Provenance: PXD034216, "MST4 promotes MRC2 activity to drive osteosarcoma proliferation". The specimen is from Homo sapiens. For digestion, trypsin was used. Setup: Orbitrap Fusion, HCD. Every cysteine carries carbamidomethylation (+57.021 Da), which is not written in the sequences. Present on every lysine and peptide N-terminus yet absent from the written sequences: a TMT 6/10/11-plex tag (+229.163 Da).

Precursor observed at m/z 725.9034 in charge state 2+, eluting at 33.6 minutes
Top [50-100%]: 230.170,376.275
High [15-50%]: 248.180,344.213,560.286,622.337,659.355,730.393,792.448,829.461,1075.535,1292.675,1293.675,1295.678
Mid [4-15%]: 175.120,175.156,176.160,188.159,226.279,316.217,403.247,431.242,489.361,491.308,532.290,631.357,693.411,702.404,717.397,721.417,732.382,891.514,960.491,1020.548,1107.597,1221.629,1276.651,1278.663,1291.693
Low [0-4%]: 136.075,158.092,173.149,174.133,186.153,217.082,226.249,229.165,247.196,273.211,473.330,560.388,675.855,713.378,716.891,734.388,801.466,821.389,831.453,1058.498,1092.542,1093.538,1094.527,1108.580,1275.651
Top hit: NSEVAVMDK
Chance of being right: 99%
Mods: only the fixed ones
Elemental formula: C56[13C]8H109N13[15N]2O20S
Calculated mass: 1449.7903 Da
Precursor error: +1.3 ppm
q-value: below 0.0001
Protein: Apoptosis-stimulating of p53 protein 2 (TP53BP2, Q13625)
Position in protein: 295-303
Order not shown by the fragments: none
Identified fragments: 230.170: tag ion, 376.275: y1, 560.286: b3, 730.393: b5, 659.355: b4, 622.337: y3, 829.461: b6, 792.448: y5, 344.213: b1, 1075.535: b8, 532.290: a3, 721.417: y4, 960.491: b7, 491.308: y2, 891.514: y6, 717.397: precursor-17^2+, 316.217: a1, 431.242: b2, 1107.597: y8, 631.357: a4, 403.247: a2, 1020.548: y7, 801.466: a6, 1058.498: b8-17, 716.891: precursor-18^2+, 713.378: b5-17, 217.082: internal SE